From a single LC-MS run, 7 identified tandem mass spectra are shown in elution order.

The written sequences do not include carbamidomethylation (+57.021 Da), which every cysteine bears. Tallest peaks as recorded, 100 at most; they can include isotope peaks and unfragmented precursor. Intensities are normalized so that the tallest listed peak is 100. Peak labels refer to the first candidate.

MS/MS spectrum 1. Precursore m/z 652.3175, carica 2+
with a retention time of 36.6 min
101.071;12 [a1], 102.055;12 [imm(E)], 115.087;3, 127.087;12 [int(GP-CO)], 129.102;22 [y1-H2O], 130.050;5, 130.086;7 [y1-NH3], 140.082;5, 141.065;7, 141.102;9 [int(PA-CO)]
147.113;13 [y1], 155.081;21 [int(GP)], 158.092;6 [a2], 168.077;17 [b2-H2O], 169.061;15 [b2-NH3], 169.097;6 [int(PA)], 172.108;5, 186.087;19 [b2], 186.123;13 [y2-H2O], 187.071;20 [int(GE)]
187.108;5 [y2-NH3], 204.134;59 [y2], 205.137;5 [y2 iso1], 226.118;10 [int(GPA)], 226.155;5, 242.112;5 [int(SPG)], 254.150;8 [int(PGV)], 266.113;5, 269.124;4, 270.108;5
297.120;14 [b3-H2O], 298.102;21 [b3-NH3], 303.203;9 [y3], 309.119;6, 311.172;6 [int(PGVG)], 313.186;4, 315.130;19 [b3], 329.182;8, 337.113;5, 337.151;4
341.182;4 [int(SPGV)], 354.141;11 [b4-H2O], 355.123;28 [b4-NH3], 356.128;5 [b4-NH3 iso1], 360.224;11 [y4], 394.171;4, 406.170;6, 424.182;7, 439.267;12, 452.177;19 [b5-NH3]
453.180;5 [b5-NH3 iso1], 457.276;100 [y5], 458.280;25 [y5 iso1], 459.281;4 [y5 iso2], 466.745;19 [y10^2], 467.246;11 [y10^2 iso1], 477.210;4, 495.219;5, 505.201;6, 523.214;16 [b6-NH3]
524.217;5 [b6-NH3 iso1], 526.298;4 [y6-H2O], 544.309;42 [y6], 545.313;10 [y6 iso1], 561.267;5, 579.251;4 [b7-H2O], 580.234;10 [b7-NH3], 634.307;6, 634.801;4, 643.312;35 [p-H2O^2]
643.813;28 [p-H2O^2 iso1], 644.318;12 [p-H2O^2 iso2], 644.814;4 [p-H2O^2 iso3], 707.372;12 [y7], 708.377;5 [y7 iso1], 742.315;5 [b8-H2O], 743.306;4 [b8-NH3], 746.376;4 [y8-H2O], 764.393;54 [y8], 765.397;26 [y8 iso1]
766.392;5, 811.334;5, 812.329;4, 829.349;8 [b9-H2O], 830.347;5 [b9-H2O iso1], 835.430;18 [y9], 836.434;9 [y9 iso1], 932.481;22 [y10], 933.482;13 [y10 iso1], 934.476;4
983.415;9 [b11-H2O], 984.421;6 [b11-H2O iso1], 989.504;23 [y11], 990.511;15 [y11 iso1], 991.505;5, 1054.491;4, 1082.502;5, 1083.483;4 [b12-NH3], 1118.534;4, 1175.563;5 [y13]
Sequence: QGEGPAGYSPGVGK
Certainty: confident
Alternative assignments: nothing close

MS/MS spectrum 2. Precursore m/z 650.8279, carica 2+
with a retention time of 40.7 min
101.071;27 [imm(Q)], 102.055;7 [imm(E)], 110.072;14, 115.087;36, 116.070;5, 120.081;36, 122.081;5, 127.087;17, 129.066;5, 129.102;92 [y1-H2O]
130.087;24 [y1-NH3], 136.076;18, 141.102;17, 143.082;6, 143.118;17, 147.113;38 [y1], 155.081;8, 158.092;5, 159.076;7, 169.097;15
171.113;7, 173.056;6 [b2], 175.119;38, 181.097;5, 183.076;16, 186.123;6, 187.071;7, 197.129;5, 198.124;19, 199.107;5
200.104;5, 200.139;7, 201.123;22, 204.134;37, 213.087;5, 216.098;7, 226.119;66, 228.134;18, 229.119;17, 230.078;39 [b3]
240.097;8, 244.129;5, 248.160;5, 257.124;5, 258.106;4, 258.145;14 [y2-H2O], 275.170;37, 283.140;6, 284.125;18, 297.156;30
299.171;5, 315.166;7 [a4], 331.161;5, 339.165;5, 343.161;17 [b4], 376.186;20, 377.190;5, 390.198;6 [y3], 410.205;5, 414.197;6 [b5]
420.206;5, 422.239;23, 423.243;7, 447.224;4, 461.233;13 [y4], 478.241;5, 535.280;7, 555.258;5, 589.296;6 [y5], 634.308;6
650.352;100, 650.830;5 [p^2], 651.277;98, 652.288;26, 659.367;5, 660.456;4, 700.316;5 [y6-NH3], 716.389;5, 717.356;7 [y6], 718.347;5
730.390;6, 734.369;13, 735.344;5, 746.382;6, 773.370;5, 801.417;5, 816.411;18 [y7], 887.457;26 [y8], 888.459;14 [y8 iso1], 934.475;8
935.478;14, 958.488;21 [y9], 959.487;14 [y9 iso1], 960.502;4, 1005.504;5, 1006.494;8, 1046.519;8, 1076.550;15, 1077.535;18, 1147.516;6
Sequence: DGGLAAVQQANEK
Certainty: confident
Alternative assignments: nothing close

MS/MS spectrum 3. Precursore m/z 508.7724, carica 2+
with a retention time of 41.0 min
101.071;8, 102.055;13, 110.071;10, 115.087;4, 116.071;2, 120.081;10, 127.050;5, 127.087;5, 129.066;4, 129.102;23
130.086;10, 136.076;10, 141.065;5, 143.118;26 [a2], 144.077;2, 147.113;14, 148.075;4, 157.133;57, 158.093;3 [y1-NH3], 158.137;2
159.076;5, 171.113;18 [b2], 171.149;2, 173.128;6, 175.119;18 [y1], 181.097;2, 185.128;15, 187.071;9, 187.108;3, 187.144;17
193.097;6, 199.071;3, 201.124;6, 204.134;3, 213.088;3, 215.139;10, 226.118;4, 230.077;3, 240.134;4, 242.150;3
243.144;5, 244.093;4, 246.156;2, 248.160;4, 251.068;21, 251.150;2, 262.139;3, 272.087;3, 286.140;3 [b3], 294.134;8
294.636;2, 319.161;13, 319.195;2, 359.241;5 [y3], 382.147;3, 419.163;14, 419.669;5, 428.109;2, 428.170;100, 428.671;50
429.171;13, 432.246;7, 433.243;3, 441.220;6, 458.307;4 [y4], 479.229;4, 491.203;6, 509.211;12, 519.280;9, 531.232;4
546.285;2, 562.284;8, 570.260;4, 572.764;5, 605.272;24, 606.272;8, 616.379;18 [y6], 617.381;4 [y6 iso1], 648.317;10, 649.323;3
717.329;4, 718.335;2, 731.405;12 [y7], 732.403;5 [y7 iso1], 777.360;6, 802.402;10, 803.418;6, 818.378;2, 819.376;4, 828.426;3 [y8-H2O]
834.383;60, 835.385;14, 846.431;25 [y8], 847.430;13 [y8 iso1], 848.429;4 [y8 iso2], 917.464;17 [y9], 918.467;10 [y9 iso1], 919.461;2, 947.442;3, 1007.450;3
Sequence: VADDGTVAIR
Certainty: confident
Alternative assignments: nothing close
Probably co-isolated: ALGEESLGDK (2+), giving y1 147.113, b2 185.128, b3 242.150, y2 262.139, y3 319.161, y4 432.246, y5 519.280, y6 648.317, y7 777.360, y8 834.383

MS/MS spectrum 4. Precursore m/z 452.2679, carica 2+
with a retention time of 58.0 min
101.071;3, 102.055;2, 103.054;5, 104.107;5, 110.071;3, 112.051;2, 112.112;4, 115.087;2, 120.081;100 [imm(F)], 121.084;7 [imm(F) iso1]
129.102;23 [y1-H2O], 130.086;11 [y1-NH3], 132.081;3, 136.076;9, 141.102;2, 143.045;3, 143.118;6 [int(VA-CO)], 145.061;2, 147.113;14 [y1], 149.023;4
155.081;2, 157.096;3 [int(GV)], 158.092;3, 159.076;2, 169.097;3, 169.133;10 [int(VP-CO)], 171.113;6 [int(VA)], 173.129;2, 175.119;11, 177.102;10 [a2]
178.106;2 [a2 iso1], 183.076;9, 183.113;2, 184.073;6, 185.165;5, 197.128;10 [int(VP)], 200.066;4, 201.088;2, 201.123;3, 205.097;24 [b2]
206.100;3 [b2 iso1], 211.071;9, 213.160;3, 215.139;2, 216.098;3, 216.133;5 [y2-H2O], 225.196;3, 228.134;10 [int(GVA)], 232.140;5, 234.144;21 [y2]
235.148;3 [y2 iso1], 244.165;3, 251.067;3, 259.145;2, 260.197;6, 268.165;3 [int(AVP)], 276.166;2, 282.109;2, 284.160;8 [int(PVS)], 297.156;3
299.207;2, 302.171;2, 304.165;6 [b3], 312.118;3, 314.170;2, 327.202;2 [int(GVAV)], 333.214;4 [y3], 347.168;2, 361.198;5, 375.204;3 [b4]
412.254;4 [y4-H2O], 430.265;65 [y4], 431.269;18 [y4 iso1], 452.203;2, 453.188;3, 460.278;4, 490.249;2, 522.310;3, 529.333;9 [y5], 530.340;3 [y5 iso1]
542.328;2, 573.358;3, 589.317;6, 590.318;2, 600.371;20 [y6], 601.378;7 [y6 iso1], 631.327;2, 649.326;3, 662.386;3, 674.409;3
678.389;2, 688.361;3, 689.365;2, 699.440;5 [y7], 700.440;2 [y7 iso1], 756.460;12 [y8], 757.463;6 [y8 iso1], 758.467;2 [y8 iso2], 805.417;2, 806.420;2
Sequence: FGVAVPVSK
Certainty: confident
Alternative assignments: nothing close

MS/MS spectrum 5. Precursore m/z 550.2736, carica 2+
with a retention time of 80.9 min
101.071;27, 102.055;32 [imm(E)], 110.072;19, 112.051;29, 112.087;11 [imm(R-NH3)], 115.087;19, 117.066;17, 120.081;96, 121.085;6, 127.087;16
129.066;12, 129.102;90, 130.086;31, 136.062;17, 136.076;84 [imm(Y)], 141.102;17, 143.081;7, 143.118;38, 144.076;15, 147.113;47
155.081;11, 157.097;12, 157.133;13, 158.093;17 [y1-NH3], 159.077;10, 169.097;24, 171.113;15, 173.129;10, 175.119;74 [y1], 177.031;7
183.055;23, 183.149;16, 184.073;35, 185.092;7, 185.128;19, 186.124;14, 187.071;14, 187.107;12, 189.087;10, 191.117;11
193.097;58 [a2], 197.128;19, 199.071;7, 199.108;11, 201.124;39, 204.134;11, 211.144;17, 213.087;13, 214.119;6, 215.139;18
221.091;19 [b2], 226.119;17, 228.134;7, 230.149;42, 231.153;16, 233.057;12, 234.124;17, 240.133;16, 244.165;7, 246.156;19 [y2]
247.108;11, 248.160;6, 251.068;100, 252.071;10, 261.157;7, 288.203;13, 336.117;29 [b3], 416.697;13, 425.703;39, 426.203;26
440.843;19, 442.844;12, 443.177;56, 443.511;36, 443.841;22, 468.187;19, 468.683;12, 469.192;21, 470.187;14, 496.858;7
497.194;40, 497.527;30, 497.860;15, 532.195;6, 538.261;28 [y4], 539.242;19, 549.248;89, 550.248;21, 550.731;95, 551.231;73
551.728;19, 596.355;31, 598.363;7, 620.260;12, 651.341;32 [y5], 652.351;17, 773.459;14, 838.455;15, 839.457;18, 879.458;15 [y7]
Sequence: GYDIIYEAR
Certainty: confident
Alternative assignments: nothing close

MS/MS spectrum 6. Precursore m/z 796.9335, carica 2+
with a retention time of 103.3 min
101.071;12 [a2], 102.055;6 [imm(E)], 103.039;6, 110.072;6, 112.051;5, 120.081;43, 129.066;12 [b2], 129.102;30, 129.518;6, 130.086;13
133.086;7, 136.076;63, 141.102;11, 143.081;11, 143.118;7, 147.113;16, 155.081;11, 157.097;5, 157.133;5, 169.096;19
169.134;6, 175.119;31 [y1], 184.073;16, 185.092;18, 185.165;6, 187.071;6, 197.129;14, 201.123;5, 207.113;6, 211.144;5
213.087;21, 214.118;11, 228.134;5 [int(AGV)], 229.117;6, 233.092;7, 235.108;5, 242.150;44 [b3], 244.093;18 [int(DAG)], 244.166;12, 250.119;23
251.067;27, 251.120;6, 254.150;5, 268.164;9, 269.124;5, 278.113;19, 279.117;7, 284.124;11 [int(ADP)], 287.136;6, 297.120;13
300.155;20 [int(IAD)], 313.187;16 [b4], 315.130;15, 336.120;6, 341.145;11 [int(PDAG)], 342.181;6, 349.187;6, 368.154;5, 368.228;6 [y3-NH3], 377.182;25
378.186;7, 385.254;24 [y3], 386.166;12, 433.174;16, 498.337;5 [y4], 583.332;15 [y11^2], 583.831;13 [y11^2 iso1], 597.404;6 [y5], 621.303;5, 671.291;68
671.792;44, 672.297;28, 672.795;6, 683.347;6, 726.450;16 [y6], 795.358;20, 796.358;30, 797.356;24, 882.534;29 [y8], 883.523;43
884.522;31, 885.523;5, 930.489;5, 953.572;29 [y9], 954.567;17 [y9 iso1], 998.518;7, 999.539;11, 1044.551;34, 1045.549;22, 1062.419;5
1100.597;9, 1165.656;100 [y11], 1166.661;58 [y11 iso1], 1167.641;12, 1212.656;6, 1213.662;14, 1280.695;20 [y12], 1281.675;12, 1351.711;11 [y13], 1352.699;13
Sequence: GAIADPDAGVEVLPLR
Certainty: confident
Alternative assignments: nothing close

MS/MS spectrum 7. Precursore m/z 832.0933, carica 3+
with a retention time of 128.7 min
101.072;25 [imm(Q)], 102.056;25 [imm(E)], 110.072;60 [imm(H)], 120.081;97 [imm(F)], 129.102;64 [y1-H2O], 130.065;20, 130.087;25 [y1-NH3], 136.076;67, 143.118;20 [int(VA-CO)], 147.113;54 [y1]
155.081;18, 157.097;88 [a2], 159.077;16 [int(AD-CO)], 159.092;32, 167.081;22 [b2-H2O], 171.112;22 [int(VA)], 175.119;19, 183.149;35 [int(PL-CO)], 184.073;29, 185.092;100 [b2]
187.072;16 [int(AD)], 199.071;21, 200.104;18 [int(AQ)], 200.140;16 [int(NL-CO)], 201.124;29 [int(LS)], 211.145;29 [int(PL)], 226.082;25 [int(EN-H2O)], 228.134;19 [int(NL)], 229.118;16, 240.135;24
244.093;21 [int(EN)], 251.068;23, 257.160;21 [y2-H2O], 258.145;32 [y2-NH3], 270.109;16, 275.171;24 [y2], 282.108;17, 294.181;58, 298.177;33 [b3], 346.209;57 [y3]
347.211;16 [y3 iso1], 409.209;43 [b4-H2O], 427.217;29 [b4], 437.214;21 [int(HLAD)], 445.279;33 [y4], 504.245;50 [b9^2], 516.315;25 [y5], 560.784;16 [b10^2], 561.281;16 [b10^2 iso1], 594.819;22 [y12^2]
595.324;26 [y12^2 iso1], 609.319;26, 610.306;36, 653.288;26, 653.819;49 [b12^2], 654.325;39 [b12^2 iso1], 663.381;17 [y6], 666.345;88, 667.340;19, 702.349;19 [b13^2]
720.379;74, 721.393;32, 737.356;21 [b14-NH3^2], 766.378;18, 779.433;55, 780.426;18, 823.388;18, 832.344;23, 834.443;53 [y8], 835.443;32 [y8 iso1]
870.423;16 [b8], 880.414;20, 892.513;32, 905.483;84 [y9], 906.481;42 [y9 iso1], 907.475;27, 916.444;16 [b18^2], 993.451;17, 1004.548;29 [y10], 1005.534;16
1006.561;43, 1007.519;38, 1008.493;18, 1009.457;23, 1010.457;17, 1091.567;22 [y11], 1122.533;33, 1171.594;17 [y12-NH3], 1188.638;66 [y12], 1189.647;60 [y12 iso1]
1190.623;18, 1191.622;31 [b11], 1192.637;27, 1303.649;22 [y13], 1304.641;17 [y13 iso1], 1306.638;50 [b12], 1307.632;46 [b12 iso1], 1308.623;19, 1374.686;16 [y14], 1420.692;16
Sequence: SPLENLSEHLADPSVANGFAVAQK
Certainty: confident
Alternative assignments: nothing close

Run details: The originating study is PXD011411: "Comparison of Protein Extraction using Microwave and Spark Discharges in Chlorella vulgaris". The sample was obtained from Chlorella vulgaris. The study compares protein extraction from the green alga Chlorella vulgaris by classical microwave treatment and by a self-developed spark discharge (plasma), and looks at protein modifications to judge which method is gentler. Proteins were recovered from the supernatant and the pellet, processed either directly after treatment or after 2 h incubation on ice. Pellets bead-homogenised in TRIS/NaCl/TCEP buffer with CHAPS rinse; acetone precipitation, TCEP reduction, iodoacetamide alkylation, trypsin digestion, C18 stage-tip desalting; nano-LC reversed-phase C18 245 min gradient on Q Exactive, DDA Top10 HCD, label-free. Sample details: material: whole cells; treatment: spark discharge; extract: pellet; time: directly processed. The sample was digested using trypsin. Instrument and fragmentation method: Q Exactive, HCD.